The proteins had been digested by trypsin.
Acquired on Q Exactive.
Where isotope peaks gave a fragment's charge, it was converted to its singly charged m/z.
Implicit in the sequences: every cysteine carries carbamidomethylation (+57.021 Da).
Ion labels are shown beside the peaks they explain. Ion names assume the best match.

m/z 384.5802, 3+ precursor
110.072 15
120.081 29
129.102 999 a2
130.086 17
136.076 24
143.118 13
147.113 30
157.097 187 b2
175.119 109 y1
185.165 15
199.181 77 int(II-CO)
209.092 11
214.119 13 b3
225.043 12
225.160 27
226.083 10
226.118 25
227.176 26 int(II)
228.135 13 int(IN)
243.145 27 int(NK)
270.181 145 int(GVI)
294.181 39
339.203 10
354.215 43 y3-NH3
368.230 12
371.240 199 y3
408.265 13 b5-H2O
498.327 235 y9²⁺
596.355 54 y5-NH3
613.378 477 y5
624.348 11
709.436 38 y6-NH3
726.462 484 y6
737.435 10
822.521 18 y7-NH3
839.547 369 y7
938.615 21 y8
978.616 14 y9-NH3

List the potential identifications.
* GVGVIINKPVR 99%

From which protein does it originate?
60S ribosomal protein L21E, putative (Tb11.0880, Q4FKD4), residues 71 to 81 (other genes whose proteins hold it: 1).

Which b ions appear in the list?
b2 and b3.

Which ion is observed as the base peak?
The ion observed at m/z 129.102 is a2. It represents the first 2 residues (GV), charge 1+, minus CO.